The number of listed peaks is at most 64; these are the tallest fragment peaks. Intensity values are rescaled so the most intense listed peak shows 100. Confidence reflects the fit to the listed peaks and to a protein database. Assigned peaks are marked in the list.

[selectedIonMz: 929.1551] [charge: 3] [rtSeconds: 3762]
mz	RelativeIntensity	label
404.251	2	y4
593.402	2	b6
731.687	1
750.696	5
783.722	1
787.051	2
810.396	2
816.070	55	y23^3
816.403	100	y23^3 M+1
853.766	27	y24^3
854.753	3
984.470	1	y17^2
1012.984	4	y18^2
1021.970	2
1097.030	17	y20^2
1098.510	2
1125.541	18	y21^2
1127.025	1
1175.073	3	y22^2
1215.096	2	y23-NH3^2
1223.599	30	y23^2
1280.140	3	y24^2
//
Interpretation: LILPVGPAGGN(deam)QMLEQYDKLQDGSIK
P(correct): 25%
Other contenders: LILPVGPAGGNQMLEQYDKLQ(deam)DGSIK, 20%; LILPVGPAGGNQ(deam)MLEQYDKLQDGSIK, 20%; LILPVGPAGGNQMLEQ(deam)YDKLQDGSIK, 20%
Same sequence; the site is what is uncertain.
Protein match: Protein-L-isoaspartate(D-aspartate) O-methyltransferase (PCMT1, P22061); Protein positions: 179-204; Organism: Homo sapiens

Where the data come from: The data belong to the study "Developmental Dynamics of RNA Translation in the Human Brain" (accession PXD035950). Source organism: Homo sapiens. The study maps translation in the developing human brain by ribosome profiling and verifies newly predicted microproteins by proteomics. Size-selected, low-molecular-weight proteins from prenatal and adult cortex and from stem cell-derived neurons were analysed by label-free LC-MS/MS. Sample conditions: material: cerebral cortex; time: adult. Digestion of the proteins employed trypsin. MS instrument: LTQ Orbitrap Velos | fragmentation: CID.